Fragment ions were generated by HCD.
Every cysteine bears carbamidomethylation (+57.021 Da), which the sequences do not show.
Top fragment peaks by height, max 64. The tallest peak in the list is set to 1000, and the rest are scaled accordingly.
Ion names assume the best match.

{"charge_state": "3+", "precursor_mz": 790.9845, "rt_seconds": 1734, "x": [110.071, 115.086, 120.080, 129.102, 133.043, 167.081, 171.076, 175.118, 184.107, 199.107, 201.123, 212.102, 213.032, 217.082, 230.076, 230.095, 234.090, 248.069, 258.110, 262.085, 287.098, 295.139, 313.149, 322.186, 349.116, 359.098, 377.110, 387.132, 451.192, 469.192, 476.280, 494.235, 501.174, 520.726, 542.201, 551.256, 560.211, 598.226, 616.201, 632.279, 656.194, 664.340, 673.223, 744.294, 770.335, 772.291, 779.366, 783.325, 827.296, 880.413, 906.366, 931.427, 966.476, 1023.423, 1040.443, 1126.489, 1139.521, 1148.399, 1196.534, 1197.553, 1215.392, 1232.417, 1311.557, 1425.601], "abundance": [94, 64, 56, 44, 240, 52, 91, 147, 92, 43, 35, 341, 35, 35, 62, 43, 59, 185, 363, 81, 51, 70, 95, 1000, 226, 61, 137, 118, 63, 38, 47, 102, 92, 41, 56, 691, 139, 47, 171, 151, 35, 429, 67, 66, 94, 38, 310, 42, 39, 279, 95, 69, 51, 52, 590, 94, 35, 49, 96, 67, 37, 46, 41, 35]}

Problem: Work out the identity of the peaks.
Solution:
y2	322.186
y5	551.256
y9	1040.443
y6	664.340
PN internal	212.102
y7	779.366
y8	880.413
imm(C(cam))	133.043
b3	349.116
b2	248.069
PCEND internal	616.201
y1	175.118
b5	560.211
CTD internal	377.110
PCE internal	387.132
y4	494.235
y11	1196.534
y16(2+)	906.366
TPN internal	313.149
NPCE internal	501.174
PN-CO internal	184.107
CT internal	262.085
TPN-H2O internal	295.139
PCENDG internal	673.223
ND internal	230.076
CTD-H2O internal	359.098
CT-CO internal	234.090
b5-H2O	542.201
imm(F)	120.080
y9-NH3	1023.423
NDG internal	287.098
PNPCE internal	598.226
b11	1232.417
TP internal	199.107
y12	1311.557
y9(2+)	520.726
b11-NH3	1215.392
TD internal	217.082
y10	1139.521
y13	1425.601

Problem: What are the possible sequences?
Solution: SCTPNPCENDGVCTDIGGDFR, almost certain

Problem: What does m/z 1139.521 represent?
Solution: What appears at m/z 1139.521 is y10, namely the last 10 residues (VCTDIGGDFR), charge 1+.

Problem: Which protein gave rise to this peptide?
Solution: Protein delta homolog 1 (DLK1, P80370), residues 173 to 193.

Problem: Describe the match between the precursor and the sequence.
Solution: The m/z should be 790.9843 in theory, so the error is +0.2 ppm.

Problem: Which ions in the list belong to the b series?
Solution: b2, b3, b5 and b11.